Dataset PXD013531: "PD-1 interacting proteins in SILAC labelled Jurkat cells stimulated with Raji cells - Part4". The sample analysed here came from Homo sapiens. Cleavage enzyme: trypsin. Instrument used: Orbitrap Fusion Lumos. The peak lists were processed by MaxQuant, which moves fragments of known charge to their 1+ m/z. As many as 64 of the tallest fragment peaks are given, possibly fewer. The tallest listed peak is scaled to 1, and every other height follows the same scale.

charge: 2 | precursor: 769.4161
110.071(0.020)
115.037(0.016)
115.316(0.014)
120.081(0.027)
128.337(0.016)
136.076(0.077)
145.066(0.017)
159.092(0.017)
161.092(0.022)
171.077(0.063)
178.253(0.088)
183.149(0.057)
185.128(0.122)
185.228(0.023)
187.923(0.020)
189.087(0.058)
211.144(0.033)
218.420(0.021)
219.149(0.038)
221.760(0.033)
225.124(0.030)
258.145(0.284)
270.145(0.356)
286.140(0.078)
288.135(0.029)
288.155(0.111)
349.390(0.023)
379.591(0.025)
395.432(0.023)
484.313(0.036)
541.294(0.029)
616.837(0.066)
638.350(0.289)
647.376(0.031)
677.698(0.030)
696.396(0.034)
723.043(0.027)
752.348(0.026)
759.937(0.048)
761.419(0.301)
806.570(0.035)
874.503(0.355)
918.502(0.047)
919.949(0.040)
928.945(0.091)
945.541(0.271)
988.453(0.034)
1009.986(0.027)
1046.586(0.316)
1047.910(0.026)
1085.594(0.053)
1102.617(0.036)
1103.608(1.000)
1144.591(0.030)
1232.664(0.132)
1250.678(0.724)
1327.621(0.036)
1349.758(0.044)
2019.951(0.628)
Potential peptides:
1) STVFGTALNYVSLR(+10.01) | 0.99
Modifications: a heavy SILAC label on R14; Mass error: +0.1 ppm; Intensity explained: 63%; Protein match: Lanosterol synthase (LSS, P48449); Location: 149-162; Taxon: Homo sapiens; Neutral mass: 1536.818 Da; Order not shown by the fragments: S1-T2, V11-L13
Labelled peaks: 120.081 Imm-F, 136.076 Imm-Y, 161.092 a2, 171.077 b2-H2O, 185.128 y1, 189.087 b2, 270.145 b3-H2O, 288.155 b3, 484.313 y4, 616.837 y11-H2O(2+), 647.376 y5, 761.419 y6, 874.503 y7, 945.541 y8, 1046.586 y9, 1085.594 y10-H2O, 1103.608 y10, 1232.664 y11-H2O, 1250.678 y11, 1349.758 y12